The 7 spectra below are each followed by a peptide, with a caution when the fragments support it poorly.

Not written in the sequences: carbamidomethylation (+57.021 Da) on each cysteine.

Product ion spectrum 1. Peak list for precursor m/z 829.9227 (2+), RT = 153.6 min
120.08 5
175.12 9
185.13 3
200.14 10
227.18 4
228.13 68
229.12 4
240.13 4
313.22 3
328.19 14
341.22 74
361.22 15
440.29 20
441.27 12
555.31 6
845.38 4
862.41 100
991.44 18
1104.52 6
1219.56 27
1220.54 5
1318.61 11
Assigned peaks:
ion	m/z
y1 +R	175.12
y3 +SV	361.22
y8	862.41
y9 +E	991.44
y10 +L	1104.52
y11 +D	1219.56
y12 +V	1318.61
b2 +(carb)-AI	228.13
b3 +L	341.22
b4 +V	440.29
b5 +D	555.31
y8-NH3	845.38
a2	200.14
a3	313.22
internal IL	227.18
internal DL	229.12
internal LVD	328.19
internal ILVD	441.27
ID: (carb)-AILVDLEPGTMDSVR (0.85)
Explained intensity: 96%

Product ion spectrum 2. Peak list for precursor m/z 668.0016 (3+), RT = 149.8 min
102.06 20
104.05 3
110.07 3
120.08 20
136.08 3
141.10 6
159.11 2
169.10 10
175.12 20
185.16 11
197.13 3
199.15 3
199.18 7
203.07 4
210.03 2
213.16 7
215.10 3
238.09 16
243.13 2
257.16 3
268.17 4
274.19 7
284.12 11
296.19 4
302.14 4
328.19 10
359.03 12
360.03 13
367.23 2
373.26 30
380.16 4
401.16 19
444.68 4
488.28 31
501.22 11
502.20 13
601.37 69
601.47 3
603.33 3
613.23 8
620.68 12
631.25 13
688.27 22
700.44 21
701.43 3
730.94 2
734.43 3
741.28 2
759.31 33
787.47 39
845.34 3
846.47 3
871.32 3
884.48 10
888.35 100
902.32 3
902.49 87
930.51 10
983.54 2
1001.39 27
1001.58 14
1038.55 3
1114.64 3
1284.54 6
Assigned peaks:
ion	m/z
y1 +R	175.12
y2 +V	274.19
y3 +V	373.26
y4 +D	488.28
y5 +L	601.37
y6 +V	700.44
y7 +S	787.47
y8 +D	902.49
y10 +LV	1114.64
b2 +(carb)-GH	238.09
b3 +Y	401.16
b4 +T	502.20
b5 +E	631.25
b6 +G	688.27
b7 +A	759.31
b7²⁺	380.16
b8 +E	888.35
b8²⁺	444.68
b9²⁺ +L	501.22
y2-NH3	257.16
y8-H2O	884.48
y9-H2O	983.54
b5-H2O	613.23
b12-H2O	1284.54
internal LV-CO	185.16
internal VV	199.15
internal DS	203.07
internal LV	213.16
internal VD	215.10
internal EL	243.13
internal VDS-H2O	284.12
internal VDS	302.14
internal LVD	328.19
imm. E	102.06
imm. H	110.07
imm. Y	136.08
ID: (carb)-GHYTEGAELVDSVLDVVR (0.90)
Explained intensity: 78%

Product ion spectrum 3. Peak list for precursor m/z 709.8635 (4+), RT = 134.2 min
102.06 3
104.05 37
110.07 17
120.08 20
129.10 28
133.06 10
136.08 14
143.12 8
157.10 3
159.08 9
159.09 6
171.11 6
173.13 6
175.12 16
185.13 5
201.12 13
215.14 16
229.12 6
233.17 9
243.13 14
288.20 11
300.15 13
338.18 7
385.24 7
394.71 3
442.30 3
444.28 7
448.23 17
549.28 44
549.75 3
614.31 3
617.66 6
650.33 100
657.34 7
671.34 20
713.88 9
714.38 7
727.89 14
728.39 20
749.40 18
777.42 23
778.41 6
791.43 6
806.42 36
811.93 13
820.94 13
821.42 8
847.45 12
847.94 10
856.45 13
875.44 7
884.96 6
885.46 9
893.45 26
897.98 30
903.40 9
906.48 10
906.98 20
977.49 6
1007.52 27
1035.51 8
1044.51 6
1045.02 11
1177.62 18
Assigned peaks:
ion	m/z
y1 +R	175.12
y2 +L	288.20
y3 +C	448.23
y4 +T	549.28
y5 +T	650.33
y6 +V	749.40
y7 +G	806.42
y8 +S	893.45
b4	444.28
b9	977.49
b12²⁺ +LNH	671.34
b13²⁺ +L	727.89
b14²⁺ +V	777.42
b15²⁺ +S	820.94
b16²⁺ +A	856.45
b17²⁺ +T	906.98
b20²⁺ +MSG	1044.51
y8-H2O	875.44
b7-NH3²⁺	394.71
b15-H2O²⁺	811.93
b16-H2O²⁺	847.45
b16-NH3²⁺	847.94
b17-H2O²⁺	897.98
b20-H2O²⁺	1035.51
internal GV-CO	129.10
internal GV	157.10
internal SA	159.08
internal VT-CO	173.13
internal VT	201.12
internal LT	215.14
internal DL	229.12
internal TTP	300.15
imm. M	104.05
imm. H	110.07
imm. Y	136.08
b13²⁺ iso1	728.39
ID: KLTTPTYGDLNHLVSATMSGVTTCLR (0.99)
Explained intensity: 73%

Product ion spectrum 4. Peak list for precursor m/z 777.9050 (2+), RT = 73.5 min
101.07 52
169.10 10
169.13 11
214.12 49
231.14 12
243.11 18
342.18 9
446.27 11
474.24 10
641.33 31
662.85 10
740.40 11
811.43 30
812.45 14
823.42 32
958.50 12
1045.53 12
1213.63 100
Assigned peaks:
ion	m/z
y6	641.33
y7 +V	740.40
y8 +A	811.43
y9 +F	958.50
y10 +S	1045.53
y12 +PA	1213.63
b2 +VN	214.12
b3 +Q	342.18
internal PA	169.10
internal NQ	243.11
imm. Q	101.07
ID: VNQPASFAVQLN(-nh3)GAR (0.45) or VNQPASFAVQ(-nh3)LNGAR (0.25)

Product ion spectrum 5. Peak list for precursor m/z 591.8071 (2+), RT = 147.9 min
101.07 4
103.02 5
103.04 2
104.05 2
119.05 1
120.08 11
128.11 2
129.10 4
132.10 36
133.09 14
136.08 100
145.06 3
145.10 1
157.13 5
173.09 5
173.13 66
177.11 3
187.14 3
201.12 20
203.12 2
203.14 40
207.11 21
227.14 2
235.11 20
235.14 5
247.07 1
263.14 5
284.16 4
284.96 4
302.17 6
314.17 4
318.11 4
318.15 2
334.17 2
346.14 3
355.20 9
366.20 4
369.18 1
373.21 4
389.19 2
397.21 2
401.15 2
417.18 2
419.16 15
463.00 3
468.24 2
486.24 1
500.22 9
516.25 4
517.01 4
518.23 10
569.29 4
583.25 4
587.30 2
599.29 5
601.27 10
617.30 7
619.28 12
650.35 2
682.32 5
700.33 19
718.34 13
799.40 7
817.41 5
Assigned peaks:
ion	m/z
y1 +L	132.10
y2 +A	203.14
y3 +Y	366.20
b2 +TV	201.12
b3 +T	302.17
b4 +A	373.21
b6 +MD	619.28
b7 +V	718.34
b8 +V	817.41
b3-H2O	284.16
b4-H2O	355.20
b5-H2O	486.24
b6-H2O	601.27
b7-H2O	700.33
b8-H2O	799.40
a2	173.13
internal TA-CO	145.10
internal TA	173.09
internal YA-CO	207.11
internal YA	235.11
internal VY-CO	235.14
internal MD	247.07
internal VY	263.14
internal DVV	314.17
internal AMD	318.11
internal VYA	334.17
internal MDV	346.14
internal TAMD	419.16
imm. M	104.05
imm. Y	136.08
ID: TVTAMDVVYAL (0.99)
Explained intensity: 77%

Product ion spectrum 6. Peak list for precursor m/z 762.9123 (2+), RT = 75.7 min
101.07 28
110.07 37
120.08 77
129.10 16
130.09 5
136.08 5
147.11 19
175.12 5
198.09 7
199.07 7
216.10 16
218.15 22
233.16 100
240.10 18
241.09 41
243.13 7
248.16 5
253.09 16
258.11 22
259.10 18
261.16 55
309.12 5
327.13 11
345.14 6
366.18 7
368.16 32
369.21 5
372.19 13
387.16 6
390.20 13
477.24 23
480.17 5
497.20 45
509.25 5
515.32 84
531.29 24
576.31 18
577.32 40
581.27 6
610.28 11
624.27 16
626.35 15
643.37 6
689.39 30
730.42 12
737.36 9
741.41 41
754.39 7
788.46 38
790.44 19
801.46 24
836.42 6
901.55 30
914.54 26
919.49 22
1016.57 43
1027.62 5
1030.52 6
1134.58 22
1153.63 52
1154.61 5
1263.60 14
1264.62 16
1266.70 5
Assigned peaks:
ion	m/z
y1 +R	175.12
y5	477.24
y6 +V	576.31
y7 +L	689.39
y8 +V	788.46
y9 +I	901.55
y10 +D	1016.57
y11 +H	1153.63
y11²⁺	577.32
y12 +I	1266.70
b2 +(carb)-SQ	259.10
b3 +I	372.19
b4 +H	509.25
b5 +D	624.27
b6 +I	737.36
b7 +V	836.42
b2-H2O	241.09
precursor-NH3²⁺	754.39
internal IHD	366.18
imm. Q	101.07
imm. H	110.07
ID: (carb)-SQIHDIVLVGGSTR (0.75)

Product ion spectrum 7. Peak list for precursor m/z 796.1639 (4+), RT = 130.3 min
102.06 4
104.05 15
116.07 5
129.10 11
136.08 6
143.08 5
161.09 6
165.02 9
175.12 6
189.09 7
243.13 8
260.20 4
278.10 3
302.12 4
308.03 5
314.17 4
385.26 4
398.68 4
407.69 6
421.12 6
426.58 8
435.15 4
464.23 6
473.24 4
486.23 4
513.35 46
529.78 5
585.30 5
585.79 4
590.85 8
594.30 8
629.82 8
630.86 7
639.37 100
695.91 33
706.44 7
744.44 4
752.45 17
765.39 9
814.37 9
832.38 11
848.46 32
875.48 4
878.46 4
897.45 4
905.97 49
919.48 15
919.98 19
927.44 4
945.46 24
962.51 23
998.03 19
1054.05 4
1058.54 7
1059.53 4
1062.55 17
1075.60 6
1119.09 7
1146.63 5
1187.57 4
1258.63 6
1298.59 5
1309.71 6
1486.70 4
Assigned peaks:
ion	m/z
y1 +R	175.12
y8	945.46
y8²⁺	473.24
y9 +L	1058.54
y9²⁺	529.78
y10 +E	1187.57
y10²⁺	594.30
b18²⁺	998.03
b19²⁺ +E	1062.55
b20²⁺ +L	1119.09
y4-H2O	486.23
y8-H2O	927.44
y8-H2O²⁺	464.23
y10-H2O²⁺	585.30
y10-NH3²⁺	585.79
b19-NH3²⁺	1054.05
imm. E	102.06
ID: IHEAAVQELRQRHGQALGELAEQLEQ(deam)AR (0.25) or IHEAAVQELRQRHGQALGELAEQ(deam)LEQAR (0.15)

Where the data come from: The biological material was derived from Homo sapiens. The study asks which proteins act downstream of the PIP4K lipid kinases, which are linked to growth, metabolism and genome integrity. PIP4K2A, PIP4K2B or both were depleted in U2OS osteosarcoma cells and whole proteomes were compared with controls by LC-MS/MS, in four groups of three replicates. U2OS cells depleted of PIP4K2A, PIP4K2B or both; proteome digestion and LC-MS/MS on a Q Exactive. The digestion used trypsin. Instrument of acquisition: Q Exactive.